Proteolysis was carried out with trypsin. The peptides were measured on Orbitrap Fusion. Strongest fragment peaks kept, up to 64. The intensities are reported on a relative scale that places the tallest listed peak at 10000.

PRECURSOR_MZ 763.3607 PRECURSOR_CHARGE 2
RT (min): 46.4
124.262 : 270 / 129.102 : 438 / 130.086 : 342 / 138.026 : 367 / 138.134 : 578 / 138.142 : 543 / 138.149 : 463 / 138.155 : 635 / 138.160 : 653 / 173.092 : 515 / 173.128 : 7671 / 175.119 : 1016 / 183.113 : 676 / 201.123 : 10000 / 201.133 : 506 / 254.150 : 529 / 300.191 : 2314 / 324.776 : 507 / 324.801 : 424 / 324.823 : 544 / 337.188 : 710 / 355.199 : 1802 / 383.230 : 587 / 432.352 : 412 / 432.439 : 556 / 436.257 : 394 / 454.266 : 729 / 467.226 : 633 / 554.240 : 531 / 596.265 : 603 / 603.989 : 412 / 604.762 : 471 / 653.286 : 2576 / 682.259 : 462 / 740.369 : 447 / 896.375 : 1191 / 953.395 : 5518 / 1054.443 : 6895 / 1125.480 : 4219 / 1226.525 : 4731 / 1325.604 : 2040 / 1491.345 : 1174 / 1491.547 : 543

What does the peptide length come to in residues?
It contains 14 residues.

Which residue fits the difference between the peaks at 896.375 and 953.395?
Delta = 57.020; match: glycine (G) (residue mass 57.021).

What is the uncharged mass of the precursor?
Neutral mass: 1524.707 Da; formula: (m/z − 1.00728) × 2.

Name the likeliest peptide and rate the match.
1. TVVTATGNEGEYER [0.99]

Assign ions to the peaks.
173.092 TA internal | 173.128 a2 | 175.119 y1 | 183.113 b2-H2O | 201.123 b2 | 300.191 b3 | 383.230 b4-H2O | 454.266 b5-H2O | 467.226 y3 | 554.240 y10-H2O 2+ | 596.265 y4 | 604.762 y11-H2O 2+ | 653.286 y5 | 896.375 y7 | 953.395 y8 | 1054.443 y9 | 1125.480 y10 | 1226.525 y11 | 1325.604 y12

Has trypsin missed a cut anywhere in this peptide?
Missed cleavages: none.